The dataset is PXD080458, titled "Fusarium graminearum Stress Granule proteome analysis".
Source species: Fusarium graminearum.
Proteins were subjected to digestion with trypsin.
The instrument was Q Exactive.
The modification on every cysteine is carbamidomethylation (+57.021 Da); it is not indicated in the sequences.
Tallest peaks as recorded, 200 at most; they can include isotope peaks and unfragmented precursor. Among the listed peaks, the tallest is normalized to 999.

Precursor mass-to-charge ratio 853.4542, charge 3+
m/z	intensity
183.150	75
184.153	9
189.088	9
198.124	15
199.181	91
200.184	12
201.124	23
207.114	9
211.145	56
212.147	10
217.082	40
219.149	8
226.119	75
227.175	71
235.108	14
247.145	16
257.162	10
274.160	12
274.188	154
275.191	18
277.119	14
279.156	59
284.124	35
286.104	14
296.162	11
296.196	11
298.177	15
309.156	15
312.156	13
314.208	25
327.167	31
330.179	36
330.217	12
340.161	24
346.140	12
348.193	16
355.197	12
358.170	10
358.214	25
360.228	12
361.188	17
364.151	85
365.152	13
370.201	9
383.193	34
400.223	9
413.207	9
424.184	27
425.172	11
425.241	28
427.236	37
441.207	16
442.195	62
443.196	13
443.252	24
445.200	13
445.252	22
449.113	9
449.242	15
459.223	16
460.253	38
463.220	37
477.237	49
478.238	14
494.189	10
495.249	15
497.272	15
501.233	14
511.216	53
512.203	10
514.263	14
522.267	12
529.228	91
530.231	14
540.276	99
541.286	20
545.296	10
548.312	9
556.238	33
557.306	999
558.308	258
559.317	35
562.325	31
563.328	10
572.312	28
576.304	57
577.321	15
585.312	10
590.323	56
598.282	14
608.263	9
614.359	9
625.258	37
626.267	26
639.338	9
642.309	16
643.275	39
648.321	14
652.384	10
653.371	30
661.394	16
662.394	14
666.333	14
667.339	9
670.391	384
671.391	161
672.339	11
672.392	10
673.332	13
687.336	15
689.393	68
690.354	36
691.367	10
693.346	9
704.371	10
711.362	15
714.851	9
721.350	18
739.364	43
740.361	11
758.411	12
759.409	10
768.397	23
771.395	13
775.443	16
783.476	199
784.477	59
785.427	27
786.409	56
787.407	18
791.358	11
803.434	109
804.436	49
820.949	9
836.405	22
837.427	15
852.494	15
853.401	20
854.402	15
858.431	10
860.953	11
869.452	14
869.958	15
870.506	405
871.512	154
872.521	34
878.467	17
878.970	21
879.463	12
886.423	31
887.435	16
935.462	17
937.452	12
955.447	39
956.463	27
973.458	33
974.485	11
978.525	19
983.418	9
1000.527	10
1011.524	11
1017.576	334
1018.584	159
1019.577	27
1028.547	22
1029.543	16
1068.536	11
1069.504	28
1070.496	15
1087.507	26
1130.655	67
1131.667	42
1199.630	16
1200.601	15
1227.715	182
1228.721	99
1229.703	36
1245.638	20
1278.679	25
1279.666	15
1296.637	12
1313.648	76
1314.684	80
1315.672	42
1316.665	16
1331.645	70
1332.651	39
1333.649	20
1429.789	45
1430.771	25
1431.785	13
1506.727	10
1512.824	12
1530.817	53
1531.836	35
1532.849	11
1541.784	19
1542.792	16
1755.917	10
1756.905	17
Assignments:
183.150  internal-PL-28
184.153  internal-PL-28 13C
189.088  internal-SE-28
198.124  internal-PQ-28
199.181  a2
200.184  a2 13C
201.124  internal-LS
207.114  internal-FS-28
211.145  internal-PL
212.147  internal-PL 13C
217.082  internal-SE
219.149  internal-FV-28
226.119  internal-PQ
227.175  b2
235.108  internal-FS
247.145  internal-FV
257.162  y2-17
274.188  y2
275.191  y2 13C
277.119  internal-EF
279.156  y5^2
284.124  internal-PGE
296.196  b3-18
298.177  internal-SPL
309.156  internal-PQT-18
314.208  b3
327.167  internal-PQT
340.161  internal-NPQ
346.140  internal-SEF-18
348.193  internal-LFS
358.214  internal-PLF
361.188  internal-FVN
364.151  internal-SEF
365.152  internal-SEF 13C
383.193  internal-PGEV
413.207  internal-DSPL
425.241  b4-18
442.195  internal-PQTD
443.196  internal-PQTD 13C
443.252  b4
460.253  y4
463.220  internal-SEFV
477.237  internal-LSEF
478.238  internal-LSEF 13C
529.228  internal-PQTDS
530.231  internal-PQTDS 13C
540.276  y5-17
557.306  y5
558.308  y5 13C
562.325  a5
563.328  a5 13C
572.312  b5-18
590.323  b5
614.359  y11^2
652.384  y6-18
653.371  y6-17
661.394  a6
662.394  a6 13C
670.391  y6
671.391  y6 13C
672.392  y6 13C2
689.393  b6
775.443  a7
783.476  y7
784.477  y7 13C
785.427  b7-18
786.409  b7-17
787.407  b7-17 13C
803.434  b7
804.436  b7 13C
820.949  y15-18^2
870.506  y8
871.512  y8 13C
872.521  y8 13C2
878.467  y16^2
878.970  y16^2 13C
1011.524  b9-17
1017.576  y9
1018.584  y9 13C
1028.547  b9
1029.543  b9 13C
1130.655  y10
1131.667  y10 13C
1227.715  y11
1228.721  y11 13C
1313.648  b12-18
1331.645  b12
1332.651  b12 13C
1333.649  b12 13C2
1429.789  y13
1512.824  y14-18
1530.817  y14
1541.784  b14
1542.792  b14 13C
1755.917  y16
Potential peptides:
1) ILSEFVNPQTDSPLFSLLPGEVR, confident, 99%
Mods: none; Molecular formula: C117H184N28O36; Theoretical neutral mass: 2557.3428 Da; Error: -0.8 ppm; Intensity explained: 76%; Cleavages seen: 17 of 22; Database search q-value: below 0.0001; Neutral mass: 2557.341 Da